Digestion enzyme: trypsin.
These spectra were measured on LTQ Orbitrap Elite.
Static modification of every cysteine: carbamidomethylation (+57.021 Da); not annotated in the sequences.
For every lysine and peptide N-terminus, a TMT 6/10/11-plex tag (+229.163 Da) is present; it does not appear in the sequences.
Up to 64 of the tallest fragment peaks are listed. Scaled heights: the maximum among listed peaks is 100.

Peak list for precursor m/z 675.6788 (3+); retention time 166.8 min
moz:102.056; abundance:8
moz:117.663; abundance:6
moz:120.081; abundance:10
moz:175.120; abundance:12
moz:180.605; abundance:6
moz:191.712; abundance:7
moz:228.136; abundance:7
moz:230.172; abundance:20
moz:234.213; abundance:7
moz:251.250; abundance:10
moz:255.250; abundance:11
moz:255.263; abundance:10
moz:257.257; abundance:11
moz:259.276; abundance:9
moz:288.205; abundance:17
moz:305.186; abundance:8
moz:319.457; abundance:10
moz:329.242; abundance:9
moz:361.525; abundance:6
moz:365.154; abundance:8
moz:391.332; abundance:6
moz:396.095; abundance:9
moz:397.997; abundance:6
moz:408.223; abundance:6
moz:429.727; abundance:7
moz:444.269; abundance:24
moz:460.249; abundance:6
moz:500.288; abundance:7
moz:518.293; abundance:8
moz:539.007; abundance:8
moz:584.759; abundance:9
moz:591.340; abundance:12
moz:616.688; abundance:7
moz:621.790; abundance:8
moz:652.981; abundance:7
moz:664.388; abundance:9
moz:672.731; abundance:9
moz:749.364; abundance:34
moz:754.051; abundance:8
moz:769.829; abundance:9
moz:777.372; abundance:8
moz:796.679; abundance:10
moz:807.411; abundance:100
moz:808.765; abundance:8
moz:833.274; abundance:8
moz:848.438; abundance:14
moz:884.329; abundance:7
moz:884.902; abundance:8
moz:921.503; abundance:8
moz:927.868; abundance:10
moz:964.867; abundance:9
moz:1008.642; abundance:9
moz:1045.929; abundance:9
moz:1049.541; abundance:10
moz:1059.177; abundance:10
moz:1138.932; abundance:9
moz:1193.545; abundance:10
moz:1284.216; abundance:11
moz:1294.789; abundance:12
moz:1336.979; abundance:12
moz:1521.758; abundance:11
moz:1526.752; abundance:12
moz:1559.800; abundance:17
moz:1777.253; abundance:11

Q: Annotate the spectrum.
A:
imm(E): 102.056
imm(F): 120.081
y(1): 175.120
whole tag: 230.172
y(2): 288.205
b(1): 329.242
b(2): 444.269
y(4)-H2O: 500.288
y(4): 518.293
b(3): 591.340
y(6): 749.364
b(5): 807.411
y(7): 848.438
b(7): 1049.541

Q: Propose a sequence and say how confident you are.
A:
* VDFTDIEQVACTEIR [firm]

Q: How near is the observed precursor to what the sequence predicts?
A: Calculated m/z 675.6769 implies an error of +2.9 ppm.